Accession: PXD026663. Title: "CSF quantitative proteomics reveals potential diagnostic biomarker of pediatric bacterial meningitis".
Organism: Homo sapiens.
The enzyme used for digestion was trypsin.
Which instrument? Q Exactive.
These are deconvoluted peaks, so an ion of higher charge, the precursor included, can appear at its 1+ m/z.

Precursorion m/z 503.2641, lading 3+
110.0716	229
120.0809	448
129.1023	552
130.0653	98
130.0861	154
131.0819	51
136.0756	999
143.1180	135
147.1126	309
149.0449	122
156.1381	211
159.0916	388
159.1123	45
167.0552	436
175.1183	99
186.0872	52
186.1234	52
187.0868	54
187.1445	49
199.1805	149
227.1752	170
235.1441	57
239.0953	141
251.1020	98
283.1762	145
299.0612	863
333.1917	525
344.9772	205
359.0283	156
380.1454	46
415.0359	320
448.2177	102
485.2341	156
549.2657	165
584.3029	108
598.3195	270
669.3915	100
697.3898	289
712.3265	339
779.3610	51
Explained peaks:
m/z 129.1023: y1-H2O
m/z 130.0861: y1-NH3
m/z 136.0756: Imm-Y
m/z 143.1180: a1
m/z 147.1126: y1
m/z 159.0916: Imm-W
m/z 333.1917: y2
m/z 380.1454: int(YTD)
m/z 448.2177: y3
m/z 549.2657: y4
m/z 598.3195: b5
m/z 669.3915: a6
m/z 697.3898: b6
m/z 712.3265: y5
Leading candidate: (cam)-IPKSDVVYTDWK, probability 45% / IPK(cam)SDVVYTDWK, probability 15% / IPKSD(cam)VVYTDWK, probability 10% / something unlisted, probability 30%